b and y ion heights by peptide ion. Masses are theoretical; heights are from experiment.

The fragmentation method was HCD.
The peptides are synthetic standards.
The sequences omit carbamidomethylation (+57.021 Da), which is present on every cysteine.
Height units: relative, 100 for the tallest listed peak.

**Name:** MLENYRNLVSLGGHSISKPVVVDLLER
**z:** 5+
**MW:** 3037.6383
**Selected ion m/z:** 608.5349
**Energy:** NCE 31
m/z (Th)	I	Annotation
175.119	14	y1
245.132	32	b2
304.162	8	y2
372.716	2	y6(2+)
374.174	4	b3
417.246	18	y3
461.216	5	b7(2+)
517.758	6	b8(2+)
520.311	25	y9(2+)
530.330	37	y4
550.318	4	y15(3+)
569.325	11	y16(3+)
584.358	4	y10(2+)
607.019	7	y17(3+)
627.874	3	y11(2+)
636.030	23	y18(3+)
645.357	93	y5
669.053	10	y19(3+)
706.748	2	y20(3+)
744.425	100	y6
796.462	5	y14(2+)
824.973	6	y15(2+)
843.493	78	y7
853.483	25	y16(2+)
889.164	4	y24(3+)
910.025	8	y17(2+)
921.425	7	b7
942.562	13	y8
953.541	27	y18(2+)
1034.509	7	b8
1039.615	31	y9
1254.742	4	y11
END

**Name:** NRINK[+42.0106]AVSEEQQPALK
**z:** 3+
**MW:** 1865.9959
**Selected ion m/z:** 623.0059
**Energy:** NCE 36
m/z (Th)	I	Annotation
147.113	15	y1
260.197	19	y2
271.151	8	b2
331.234	8	y3
334.696	99	b5(2+)
370.214	14	b6(2+)
384.235	4	b3
419.748	4	b7(2+)
428.287	100	y4
463.264	4	b8(2+)
498.278	15	b4
556.345	7	y5
668.384	52	b5
684.404	16	y6
720.365	1	b12(2+)
739.421	91	b6
813.446	22	y7
838.489	33	b7
925.521	9	b8
942.489	15	y8
1029.521	49	y9
1054.564	8	b9
1128.589	13	y10
1183.607	4	b10
1311.665	2	b11
END

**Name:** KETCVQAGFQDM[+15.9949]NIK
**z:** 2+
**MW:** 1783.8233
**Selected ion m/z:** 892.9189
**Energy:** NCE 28
m/z (Th)	I	Annotation
258.145	20	b2
359.193	20	b3
519.223	20	b4
521.275	60	y4
618.292	100	b5
636.302	40	y5
746.350	60	b6
817.387	60	b7
968.451	100	y8
1021.477	40	b9
1039.488	100	y9
1149.536	40	b10
1167.546	60	y10
1264.563	40	b11
END

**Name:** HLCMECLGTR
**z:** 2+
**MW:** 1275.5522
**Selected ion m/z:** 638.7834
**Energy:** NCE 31
m/z (Th)	I	Annotation
175.119	7	y1
251.150	52	b2
333.188	3	y3
411.181	4	b3
446.272	2	y4
542.221	1	b4
606.303	8	y5
671.264	2	b5
735.345	8	y6
866.386	19	y7
944.379	1	b7
1026.417	100	y8
1139.501	38	y9
END

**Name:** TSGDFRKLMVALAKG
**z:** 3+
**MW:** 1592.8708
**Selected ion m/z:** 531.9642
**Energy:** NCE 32
m/z (Th)	I	Annotation
189.087	42	b2
204.134	31	y2
275.171	21	y3
345.204	3	y7(2+)
361.135	7	b4
388.255	12	y4
453.246	20	b8(2+)
459.293	22	y5
518.766	11	b9(2+)
558.361	16	y6
568.300	9	b10(2+)
603.819	9	b11(2+)
617.379	48	y11(2+)
660.361	10	b12(2+)
674.892	11	y12(2+)
689.401	13	y7
695.879	14	b13(2+)
703.403	100	y13(2+)
746.919	78	y14(2+)
792.400	10	b7
905.484	5	b8
END

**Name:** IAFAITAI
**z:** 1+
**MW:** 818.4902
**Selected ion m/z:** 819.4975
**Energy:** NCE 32
m/z (Th)	I	Annotation
132.102	2	y1
185.128	31	b2
203.139	9	y2
304.187	5	y3
332.197	100	b3
403.234	85	b4
516.318	5	b5
617.366	5	b6
688.403	3	b7
END

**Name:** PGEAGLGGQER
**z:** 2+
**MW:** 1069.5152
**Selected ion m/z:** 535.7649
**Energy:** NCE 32
m/z (Th)	I	Annotation
155.081	72	b2
175.119	20	y1
284.124	71	b3
304.162	3	y2
330.177	2	y6(2+)
355.161	43	b4
412.183	10	b5
489.242	17	y4
525.267	15	b6
546.263	92	y5
582.288	3	b7
639.310	3	b8
659.347	35	y6
716.369	100	y7
787.406	79	y8
896.411	3	b10
916.448	32	y9
973.470	90	y10
END

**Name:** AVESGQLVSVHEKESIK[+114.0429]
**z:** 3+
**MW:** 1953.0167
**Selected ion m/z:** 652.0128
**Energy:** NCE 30
m/z (Th)	I	Annotation
171.113	62	b2
261.156	67	y1
300.155	11	b3
374.240	13	y2
461.272	6	y3
492.759	6	y7(2+)
585.809	12	y9(2+)
635.344	19	y10(2+)
691.886	16	y11(2+)
718.409	8	y5
755.915	8	y12(2+)
784.420	25	b8
827.942	68	y14(2+)
847.452	12	y6
892.463	100	y15(2+)
984.511	25	y7
1083.579	7	y8
1170.611	36	y9
1269.680	15	y10
1382.764	6	y11
END

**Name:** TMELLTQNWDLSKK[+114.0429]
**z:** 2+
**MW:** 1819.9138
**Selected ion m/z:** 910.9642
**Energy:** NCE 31
m/z (Th)	I	Annotation
233.095	50	b2
261.156	30	y1
362.138	100	b3
389.251	30	y2
475.222	48	b4
476.283	44	y3
588.306	12	b5
589.367	20	y4
689.354	5	b6
704.394	24	y5
730.399	3	y11(2+)
890.473	24	y6
1004.516	37	y7
1117.535	5	b9
1132.575	22	y8
1233.622	80	y9
1346.706	33	y10
1459.790	8	y11
1588.833	6	y12
END

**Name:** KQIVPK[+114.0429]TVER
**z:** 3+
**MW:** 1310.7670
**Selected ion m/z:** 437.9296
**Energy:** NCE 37
m/z (Th)	I	Annotation
175.119	48	y1
257.161	11	b2
304.162	19	y2
370.245	21	b3
403.230	31	y3
422.238	28	y6(2+)
469.313	35	b4
504.278	100	y4
566.366	5	b5
746.416	21	y5
843.468	13	y6
END

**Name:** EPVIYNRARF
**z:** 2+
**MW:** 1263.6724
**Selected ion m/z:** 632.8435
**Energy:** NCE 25
m/z (Th)	I	Annotation
166.086	2	y1
519.796	1	y8(2+)
550.304	17	b9(2+)
568.322	100	y9(2+)
END

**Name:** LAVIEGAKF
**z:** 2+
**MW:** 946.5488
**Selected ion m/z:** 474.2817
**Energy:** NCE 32
m/z (Th)	I	Annotation
166.086	100	y1
185.128	60	b2
284.197	22	b3
294.181	27	y2
365.218	7	y3
422.240	24	y4
551.282	40	y5
664.366	54	y6
763.435	56	y7
834.472	39	y8
END

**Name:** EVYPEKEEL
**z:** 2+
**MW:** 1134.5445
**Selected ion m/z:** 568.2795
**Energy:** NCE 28
m/z (Th)	I	Annotation
132.102	13	y1
229.118	37	b2
372.692	58	y6(2+)
373.690	5	b6(2+)
392.182	3	b3
454.224	26	y7(2+)
489.234	2	b4
518.282	15	y4
647.325	12	y5
744.377	100	y6
746.372	7	b6
875.415	2	b7
907.441	38	y7
1004.457	5	b8
END